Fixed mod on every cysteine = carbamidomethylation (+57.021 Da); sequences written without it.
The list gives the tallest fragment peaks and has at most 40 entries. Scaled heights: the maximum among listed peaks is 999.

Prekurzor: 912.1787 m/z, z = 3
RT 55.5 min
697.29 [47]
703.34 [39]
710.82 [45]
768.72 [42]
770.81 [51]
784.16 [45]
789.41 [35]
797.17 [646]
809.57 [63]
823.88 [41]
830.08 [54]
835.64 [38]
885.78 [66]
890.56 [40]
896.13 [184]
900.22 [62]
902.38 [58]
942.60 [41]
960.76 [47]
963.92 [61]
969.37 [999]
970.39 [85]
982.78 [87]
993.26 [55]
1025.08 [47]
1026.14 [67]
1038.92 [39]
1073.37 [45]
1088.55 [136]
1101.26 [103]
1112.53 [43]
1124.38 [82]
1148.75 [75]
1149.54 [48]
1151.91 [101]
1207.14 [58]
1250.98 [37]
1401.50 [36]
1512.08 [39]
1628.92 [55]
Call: VEPSASLIPVNDPTLLWINSGVATLK (60%)
Precursor neutral mass: 2733.514 Da
Ions assigned:
697.29 [47] [unassigned]
703.34 [39] [unassigned]
710.82 [45] [b14++]
768.72 [42] [unassigned]
770.81 [51] [unassigned]
784.16 [45] [unassigned]
789.41 [35] [y8]
797.17 [646] [b8]
809.57 [63] [unassigned]
823.88 [41] [b16++]
830.08 [54] [unassigned]
835.64 [38] [unassigned]
885.78 [66] [unassigned]
890.56 [40] [unassigned]
896.13 [184] [unassigned]
900.22 [62] [unassigned]
902.38 [58] [y9]
942.60 [41] [unassigned]
960.76 [47] [unassigned]
963.92 [61] [unassigned]
969.37 [999] [y18++]
970.39 [85] [unassigned]
982.78 [87] [unassigned]
993.26 [55] [b10]
1025.08 [47] [unassigned]
1026.14 [67] [y19++]
1038.92 [39] [unassigned]
1073.37 [45] [unassigned]
1088.55 [136] [y10]
1101.26 [103] [unassigned]
1112.53 [43] [unassigned]
1124.38 [82] [unassigned]
1148.75 [75] [unassigned]
1149.54 [48] [unassigned]
1151.91 [101] [b22++]
1207.14 [58] [unassigned]
1250.98 [37] [unassigned]
1401.50 [36] [unassigned]
1512.08 [39] [unassigned]
1628.92 [55] [unassigned]

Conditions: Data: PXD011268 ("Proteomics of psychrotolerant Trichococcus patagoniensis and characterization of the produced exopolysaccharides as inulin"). The material is from Trichococcus patagoniensis. The sample: strain: DSM 18806T; material: cells; treatment: growth at 30 °C; extract: French press lysate, in-gel tryptic digest; fraction: gel slice a. The protease used was trypsin. The instrument in this experiment was LTQ Orbitrap; ions were fragmented by CID. Fragments were measured at unit resolution, so match them within 0.5 m/z.